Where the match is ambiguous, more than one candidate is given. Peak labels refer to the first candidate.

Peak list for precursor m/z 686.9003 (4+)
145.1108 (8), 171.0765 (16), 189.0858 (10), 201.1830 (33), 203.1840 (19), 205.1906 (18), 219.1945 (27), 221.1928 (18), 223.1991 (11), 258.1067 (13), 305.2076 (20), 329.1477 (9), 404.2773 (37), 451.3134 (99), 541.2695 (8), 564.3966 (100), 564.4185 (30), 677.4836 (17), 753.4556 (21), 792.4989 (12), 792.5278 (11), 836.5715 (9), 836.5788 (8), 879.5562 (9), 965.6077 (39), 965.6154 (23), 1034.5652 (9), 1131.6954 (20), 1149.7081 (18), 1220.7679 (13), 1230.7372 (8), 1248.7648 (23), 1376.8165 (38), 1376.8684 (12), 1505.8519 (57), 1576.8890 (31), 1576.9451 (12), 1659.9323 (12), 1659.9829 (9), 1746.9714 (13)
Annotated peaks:
171.0765: int TS-H2O
189.0858: int TS
258.1067: int QE
305.2076: whole tag
404.2773: b1
451.3134: y1
564.3966: y2
677.4836: y3
753.4556: b8^2
792.4989: y4
836.5788: b2
879.5562: y5
965.6154: b3
1034.5652: b14^2
1131.6954: b5-H2O
1149.7081: b5
1220.7679: a6
1230.7372: b6-H2O
1248.7648: b6
1376.8165: b7
1505.8519: b8
1576.8890: b9
1659.9323: b10-H2O
1746.9714: b11-H2O
Possible identities:
  (itraq8)-VK(itraq8)EPSVQEATSTSDILK(itraq8): 99%
Theoretical neutral mass: 2743.5736 Da; Explained intensity: 70%; Cleavages seen: 13 of 16; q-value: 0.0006; Protein match: PWI domain-containing protein (SRRM1, A0ABI8ACI0); Observed mass: 2743.572 Da

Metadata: The sample comes from Felis catus. Conditions of this sample: time: 7 days post-infection. Peptides were generated by digestion with trypsin. Instrument for these spectra: TripleTOF 5600.